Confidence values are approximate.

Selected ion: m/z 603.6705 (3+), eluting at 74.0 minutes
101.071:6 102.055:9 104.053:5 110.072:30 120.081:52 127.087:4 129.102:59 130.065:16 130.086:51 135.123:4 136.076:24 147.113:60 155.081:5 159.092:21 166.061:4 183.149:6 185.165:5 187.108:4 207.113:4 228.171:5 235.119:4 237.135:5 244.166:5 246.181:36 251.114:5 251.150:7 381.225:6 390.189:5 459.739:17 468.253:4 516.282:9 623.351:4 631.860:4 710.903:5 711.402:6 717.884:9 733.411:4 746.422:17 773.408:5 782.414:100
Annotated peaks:
ion	m/z
y1 +K	147.113
y2 +V	246.181
b2 +[Acetyl]-AH	251.114
b7^2	468.253
b10^2 +LLT	631.860
b12^2 +WD	782.414
y1-H2O	129.102
y1-NH3	130.086
y2-H2O	228.171
b3-NH3	390.189
b7-NH3^2	459.739
b8-NH3^2	516.282
b10-NH3^2	623.351
b12-H2O^2	773.408
imm. Q	101.071
imm. M	104.053
imm. H	110.072
imm. W	159.092
Candidate peptides:
  [Acetyl]-AHRLQMRLLTWDVK	very likely, 90%
Elemental formula: C81H133N25O20S; Theoretical neutral mass: 1807.9879 Da; Mass error: +1.0 ppm; Explained intensity: 67%; Observed mass: 1807.990 Da; Order not shown by the fragments: A1-H2, R3-R7, L8-T10, W11-D12

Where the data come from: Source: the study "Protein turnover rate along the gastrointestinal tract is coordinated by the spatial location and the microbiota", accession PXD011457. The origin of the sample is Mus musculus. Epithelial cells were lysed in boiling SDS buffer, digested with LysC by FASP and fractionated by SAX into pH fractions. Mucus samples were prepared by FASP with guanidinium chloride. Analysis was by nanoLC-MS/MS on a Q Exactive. The sample: fraction: SAX fraction pH 3. How were the ions fragmented? By HCD.